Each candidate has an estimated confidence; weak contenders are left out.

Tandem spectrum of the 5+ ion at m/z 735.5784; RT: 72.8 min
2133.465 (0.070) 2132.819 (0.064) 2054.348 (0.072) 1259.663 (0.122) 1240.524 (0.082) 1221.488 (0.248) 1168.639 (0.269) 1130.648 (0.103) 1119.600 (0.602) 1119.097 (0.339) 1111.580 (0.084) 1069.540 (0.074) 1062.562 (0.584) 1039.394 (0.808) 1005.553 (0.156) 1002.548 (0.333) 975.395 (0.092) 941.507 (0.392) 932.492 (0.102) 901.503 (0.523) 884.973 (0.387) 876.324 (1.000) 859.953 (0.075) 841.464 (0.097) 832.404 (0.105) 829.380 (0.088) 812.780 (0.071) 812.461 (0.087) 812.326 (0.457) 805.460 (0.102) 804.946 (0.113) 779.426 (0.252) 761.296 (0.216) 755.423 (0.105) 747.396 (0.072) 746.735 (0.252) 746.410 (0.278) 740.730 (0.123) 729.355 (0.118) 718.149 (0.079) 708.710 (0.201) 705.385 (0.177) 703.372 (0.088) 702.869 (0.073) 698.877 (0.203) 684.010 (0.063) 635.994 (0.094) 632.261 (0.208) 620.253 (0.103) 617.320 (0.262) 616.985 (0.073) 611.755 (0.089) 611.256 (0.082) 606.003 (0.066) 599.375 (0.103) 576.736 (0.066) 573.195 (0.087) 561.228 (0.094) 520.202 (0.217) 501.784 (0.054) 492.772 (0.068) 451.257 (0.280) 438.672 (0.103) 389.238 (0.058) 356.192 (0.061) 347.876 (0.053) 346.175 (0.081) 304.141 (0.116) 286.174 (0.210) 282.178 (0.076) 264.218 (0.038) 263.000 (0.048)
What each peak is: 286.17 = int. SVV; 304.14 = b2; 356.19 = int. LNQ; 438.67 = b7(2+); 451.26 = y8(2+); 492.77 = y9-H2O(2+); 501.78 = y9(2+); 520.20 = b8(2+); 561.23 = b4; 573.20 = int. PC[+57.0215]AED; 576.74 = b9(2+); 611.26 = b10-H2O(2+); 611.76 = b10-NH3(2+); 620.25 = b10(2+); 632.26 = b5; 698.88 = y12(2+); 705.39 = y6; 708.71 = y18(3+); 746.41 = y19(3+); 755.42 = y13(2+); 761.30 = b6; 779.43 = y20(3+); 804.95 = y14(2+); 812.46 = y21(3+); 841.46 = y22(3+); 876.32 = b7; 884.97 = y15(2+); 901.50 = y8; 932.49 = y16-H2O(2+); 941.51 = y16(2+); 975.40 = b8-CH4SO; 1002.55 = y9; 1005.55 = y17(2+); 1039.39 = b8; 1062.56 = y18(2+); 1119.10 = y19(2+); 1119.60 = y19(2+) iso1; 1130.65 = y10; 1168.64 = y20(2+); 1221.49 = b10-H2O
Proposed sequence: RM[+15.9949]PC[+57.0215]AEDYLSVVLNQLC[+57.0215]VLHEKTPVSDRVTK (99%)
Matched intensity: 74%
Backbone bonds with an ion: 21 of 30
Protein match: Albumin (ALB, P02768)
Position in protein: 469-499
Neutral mass: 3672.856 Da

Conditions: Source species: Homo sapiens. Sample details: material: urine; method: MStern blot, Q Exactive, 75 min gradient, DDA. The protease used was trypsin. Fragmented by HCD.